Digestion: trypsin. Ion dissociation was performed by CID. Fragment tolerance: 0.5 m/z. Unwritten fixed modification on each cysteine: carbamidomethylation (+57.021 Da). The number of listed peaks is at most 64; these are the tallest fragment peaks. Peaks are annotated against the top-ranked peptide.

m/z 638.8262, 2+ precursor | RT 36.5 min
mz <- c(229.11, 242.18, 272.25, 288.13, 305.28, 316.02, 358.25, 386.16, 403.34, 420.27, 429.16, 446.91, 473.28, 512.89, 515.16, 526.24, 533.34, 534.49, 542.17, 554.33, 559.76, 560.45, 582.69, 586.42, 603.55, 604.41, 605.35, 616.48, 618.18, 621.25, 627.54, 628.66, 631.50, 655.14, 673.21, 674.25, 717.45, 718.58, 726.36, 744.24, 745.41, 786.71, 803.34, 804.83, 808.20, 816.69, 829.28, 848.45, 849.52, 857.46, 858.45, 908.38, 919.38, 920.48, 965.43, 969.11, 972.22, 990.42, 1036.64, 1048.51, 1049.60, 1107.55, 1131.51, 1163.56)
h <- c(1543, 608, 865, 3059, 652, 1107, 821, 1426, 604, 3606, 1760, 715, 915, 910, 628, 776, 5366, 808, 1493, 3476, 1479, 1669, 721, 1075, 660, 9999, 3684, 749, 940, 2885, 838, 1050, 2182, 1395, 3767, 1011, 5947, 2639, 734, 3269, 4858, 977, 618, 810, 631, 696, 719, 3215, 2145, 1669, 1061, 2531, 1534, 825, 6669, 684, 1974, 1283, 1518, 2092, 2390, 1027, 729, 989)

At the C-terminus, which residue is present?
The residue is lysine (K).

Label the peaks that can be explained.
b2+ 229.11 | y3+ 305.28 | b3+ 358.25 | y4-NH3+ 403.34 | y4+ 420.27 | b4+ 429.16 | y5-H2O+ 515.16 | y5+ 533.34 | y5+ M+1 534.49 | b5-H2O+ 542.17 | b5+ 560.45 | y6+ 604.41 | y6+ M+1 605.35 | b6+ 673.21 | b6+ M+1 674.25 | y7+ 717.45 | y7+ M+1 718.58 | b7-H2O+ 726.36 | b7+ 744.24 | y8+ 848.45 | y8+ M+1 849.52 | b8+ 857.46 | b8+ M+1 858.45 | y9+ 919.38 | y9+ M+1 920.48 | y10+ 1048.51 | y11+ 1163.56

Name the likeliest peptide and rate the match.
IDEAMIALDGTK
Est. probability: 0.99

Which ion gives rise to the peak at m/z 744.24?
m/z 744.24 is b7+: the first 7 residues (IDEAMIA), charge 1+.